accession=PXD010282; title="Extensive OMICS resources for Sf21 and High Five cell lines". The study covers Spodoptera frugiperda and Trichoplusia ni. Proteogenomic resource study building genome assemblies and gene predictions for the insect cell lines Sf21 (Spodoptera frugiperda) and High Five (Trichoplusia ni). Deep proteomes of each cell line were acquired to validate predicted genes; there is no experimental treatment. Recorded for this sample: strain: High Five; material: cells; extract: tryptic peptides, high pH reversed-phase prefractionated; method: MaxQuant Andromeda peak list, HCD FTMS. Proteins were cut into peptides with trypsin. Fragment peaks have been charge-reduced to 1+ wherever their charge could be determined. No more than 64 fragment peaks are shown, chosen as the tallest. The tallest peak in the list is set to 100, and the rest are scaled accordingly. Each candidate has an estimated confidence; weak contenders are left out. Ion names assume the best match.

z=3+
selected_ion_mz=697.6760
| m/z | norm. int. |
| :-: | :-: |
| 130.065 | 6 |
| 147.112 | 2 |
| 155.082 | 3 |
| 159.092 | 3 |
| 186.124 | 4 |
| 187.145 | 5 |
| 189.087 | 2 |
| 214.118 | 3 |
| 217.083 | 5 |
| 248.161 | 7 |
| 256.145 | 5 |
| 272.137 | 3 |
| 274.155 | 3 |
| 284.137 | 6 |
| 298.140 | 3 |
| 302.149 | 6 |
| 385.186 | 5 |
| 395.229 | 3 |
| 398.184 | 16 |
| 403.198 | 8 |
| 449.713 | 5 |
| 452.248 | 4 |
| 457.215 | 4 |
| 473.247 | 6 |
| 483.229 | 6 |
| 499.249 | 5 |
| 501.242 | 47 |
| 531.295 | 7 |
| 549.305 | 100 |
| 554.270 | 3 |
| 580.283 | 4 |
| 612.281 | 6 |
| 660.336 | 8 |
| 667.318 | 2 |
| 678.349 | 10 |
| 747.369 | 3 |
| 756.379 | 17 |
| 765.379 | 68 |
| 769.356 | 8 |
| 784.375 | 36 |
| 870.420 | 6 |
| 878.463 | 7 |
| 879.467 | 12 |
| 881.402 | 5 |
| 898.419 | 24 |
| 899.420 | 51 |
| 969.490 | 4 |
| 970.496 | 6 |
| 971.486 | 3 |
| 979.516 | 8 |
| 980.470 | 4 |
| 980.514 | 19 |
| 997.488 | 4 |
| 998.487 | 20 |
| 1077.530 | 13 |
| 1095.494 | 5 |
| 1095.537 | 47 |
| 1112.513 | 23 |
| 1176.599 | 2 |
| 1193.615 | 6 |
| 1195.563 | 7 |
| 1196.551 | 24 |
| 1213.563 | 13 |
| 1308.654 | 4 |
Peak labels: 147.11 y1 +K, 248.16 y2 +T, 395.23 y3 +F, 452.25 y4 +G, 549.31 y5 +P, 678.35 y6 +E, 765.38 y7 +S, 878.46 y8 +I, 979.52 y9 +T, 1193.62 y11 +VD, 747.37 y13 2+ +WN, 272.14 b2 +DR, 501.24 b4 +QT, 784.38 b6 +PW, 898.42 b7 +N, 449.71 b7 2+, 997.49 b8 +V, 499.25 b8 2+, 1112.51 b9 +D, 1213.56 b10 +T, 531.30 y5-H2O, 660.34 y6-H2O, 483.23 b4-H2O, 580.28 b5-H2O, 980.47 b8-NH3, 1095.49 b9-NH3, 1195.56 b10-H2O, 473.25 a4, 756.38 a6, 870.42 a7, 969.49 a8, 155.08 PG internal, 186.12 NV-CO internal, 189.09 DT-CO internal, 214.12 NV internal, 217.08 DT internal, 302.15 PGF internal, 385.19 TPW internal, 398.18 PWN internal, 403.20 PGFT internal, 612.28 PWNVD internal, 159.09 W immonium
Possible identities:
- DRQTPWNVDTISEPGFTK (prob. 99%)
Monoisotopic mass: 2090.0069 Da
Error: -0.3 ppm
Backbone bonds with an ion: 15 of 17